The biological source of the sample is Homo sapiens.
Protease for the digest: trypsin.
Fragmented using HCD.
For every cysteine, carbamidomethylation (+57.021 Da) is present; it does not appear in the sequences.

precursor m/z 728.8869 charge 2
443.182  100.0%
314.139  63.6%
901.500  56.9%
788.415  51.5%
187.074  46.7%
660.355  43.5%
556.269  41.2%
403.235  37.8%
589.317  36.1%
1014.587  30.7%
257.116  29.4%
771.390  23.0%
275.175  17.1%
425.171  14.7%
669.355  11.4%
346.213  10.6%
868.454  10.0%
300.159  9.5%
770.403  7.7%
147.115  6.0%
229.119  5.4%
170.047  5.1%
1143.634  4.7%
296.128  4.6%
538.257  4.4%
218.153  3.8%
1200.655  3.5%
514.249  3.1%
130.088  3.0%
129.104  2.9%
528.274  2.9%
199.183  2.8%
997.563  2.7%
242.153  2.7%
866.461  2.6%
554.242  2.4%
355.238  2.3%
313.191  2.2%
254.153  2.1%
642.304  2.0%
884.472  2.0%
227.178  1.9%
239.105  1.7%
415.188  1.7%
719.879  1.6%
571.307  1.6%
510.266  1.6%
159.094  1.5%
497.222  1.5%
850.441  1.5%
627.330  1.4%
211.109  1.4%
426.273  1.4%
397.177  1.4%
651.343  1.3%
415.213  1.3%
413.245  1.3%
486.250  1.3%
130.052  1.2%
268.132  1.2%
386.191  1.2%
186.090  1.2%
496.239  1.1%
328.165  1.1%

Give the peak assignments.
| m/z | ion |
|---|---|
| 147.115 | y(1) +K |
| 1143.634 | y(9) |
| 1200.655 | y(10) +G |
| 257.116 | b(2) +(ac)-VD |
| 314.139 | b(3) +G |
| 443.182 | b(4) +E |
| 556.269 | b(5) +I |
| 669.355 | b(6) +I |
| 129.104 | y(1)-H2O |
| 130.088 | y(1)-NH3 |
| 997.563 | y(8)-NH3 |
| 239.105 | b(2)-H2O |
| 296.128 | b(3)-H2O |
| 425.171 | b(4)-H2O |
| 538.257 | b(5)-H2O |
| 651.343 | b(6)-H2O |
| 901.500 | b(8)-H2O |
| 1014.587 | b(9)-H2O |
| 589.317 | b(10)-H2O(2+) |
| 229.119 | a(2) |
| 415.188 | a(4) |
| 528.274 | a(5) |
| 719.879 | parent-H2O(2+) |
| 187.074 | internal-GE |
| 199.183 | internal-II-CO |
| 227.178 | internal-II |
| 300.159 | internal-GEI |
| 413.245 | internal-GEII |

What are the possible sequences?
1. (ac)-VDGEIILHLYDK - very likely, 85%
2. none of these - long shot, 15%